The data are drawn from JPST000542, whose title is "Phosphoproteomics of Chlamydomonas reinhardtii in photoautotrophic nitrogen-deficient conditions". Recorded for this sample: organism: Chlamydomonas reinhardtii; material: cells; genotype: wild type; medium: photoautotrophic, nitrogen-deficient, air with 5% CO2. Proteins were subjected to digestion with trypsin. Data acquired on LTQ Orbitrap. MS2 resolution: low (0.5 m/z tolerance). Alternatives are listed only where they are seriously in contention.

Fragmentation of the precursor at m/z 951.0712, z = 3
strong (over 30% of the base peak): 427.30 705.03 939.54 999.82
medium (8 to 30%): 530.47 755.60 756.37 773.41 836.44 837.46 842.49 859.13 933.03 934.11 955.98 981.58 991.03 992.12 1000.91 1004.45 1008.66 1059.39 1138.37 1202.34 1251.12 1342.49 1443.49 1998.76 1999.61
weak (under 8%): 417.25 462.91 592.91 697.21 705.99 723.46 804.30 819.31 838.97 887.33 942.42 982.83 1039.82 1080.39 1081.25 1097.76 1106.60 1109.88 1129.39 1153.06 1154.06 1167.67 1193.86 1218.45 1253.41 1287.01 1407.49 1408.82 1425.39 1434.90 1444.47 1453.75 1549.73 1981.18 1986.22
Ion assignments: 417.25 = y3, 530.47 = y4, 756.37 = y6, 427.30 = y7^2, 462.91 = y8^2, 1408.82 = y12, 705.03 = y12^2, 755.60 = y13^2, 1008.66 = y17^2, 1059.39 = y18^2, 1138.37 = y20^2, 1202.34 = y22^2, 1342.49 = b13, 1443.49 = b14, 1998.76 = b19, 999.82 = b19^2, 991.03 = b19-H2O^2, 836.44 = y7-NH3 or b9, 1444.47 = b14 iso1, 1999.61 = b19 iso1
Proposed sequence: DM[+15.9949]ADGAGTTS[+79.9663]PQNTPC[+57.0215]VQAPPELQNR
Est. probability: 0.85
Lower-ranked matches: none of these (0.15)
Molecular formula: C111H180N35O47PS2; Monoisotopic mass: 2850.1950 Da; Error: -1.1 ppm; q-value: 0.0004; Residues whose order the peaks leave open: D1-D4, G5-A6, G7-T8, S10-N13, P15-Q18, P21-E22, Q24-R26